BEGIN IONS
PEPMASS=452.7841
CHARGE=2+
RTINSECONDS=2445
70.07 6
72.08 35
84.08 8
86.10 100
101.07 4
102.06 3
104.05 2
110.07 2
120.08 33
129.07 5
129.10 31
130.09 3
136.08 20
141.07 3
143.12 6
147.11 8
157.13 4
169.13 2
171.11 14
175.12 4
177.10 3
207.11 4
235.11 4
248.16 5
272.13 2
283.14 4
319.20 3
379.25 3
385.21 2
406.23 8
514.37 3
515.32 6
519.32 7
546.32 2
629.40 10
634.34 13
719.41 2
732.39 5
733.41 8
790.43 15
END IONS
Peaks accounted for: 84.08 [imm(K-NH3)]; 86.10 [imm(L/I)]; 120.08 [imm(F)]; 175.12 [y1]; 379.25 [y6++]; 514.37 [y4]; 629.40 [y5]
Peptide candidates:
- FKDLILR, 0.95
Molecular formula: C43H73N11O10
Calculated monoisotopic mass: 903.5542 Da
Error: -0.6 ppm
Explained intensity: 40%
Bond coverage: 4 of 6
Protein: Dual specificity tyrosine-phosphorylation-regulated kinase 1A (DYRK1A, Q13627)
Residues whose order the peaks leave open: none
Probable second peptide in the scan: LGVDISATK (2+, m/z 452.26): 147.11 [y1]; 171.11 [b2]; 248.16 [y2]; 319.20 [y3]; 385.21 [b4]; 406.23 [y4]; 519.32 [y5]; 634.34 [y6]; 733.41 [y7]; 790.43 [y8]

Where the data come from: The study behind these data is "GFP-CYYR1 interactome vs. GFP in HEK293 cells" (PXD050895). Sample origin: Homo sapiens. The study asks which proteins interact with the previously uncharacterised protein CYYR1. HEK293 cells were transfected with GFP-CYYR1 or GFP alone, and lysates were purified on GFP-Trap resin and compared by label-free quantitative proteomics, with five biological replicates per condition. Sample details: strain: HEK293; material: cell lysate; extract: GFP-Trap affinity pull-down. Proteolysis: trypsin. Note that the data were acquired on Q Exactive HF-X with HCD fragmentation.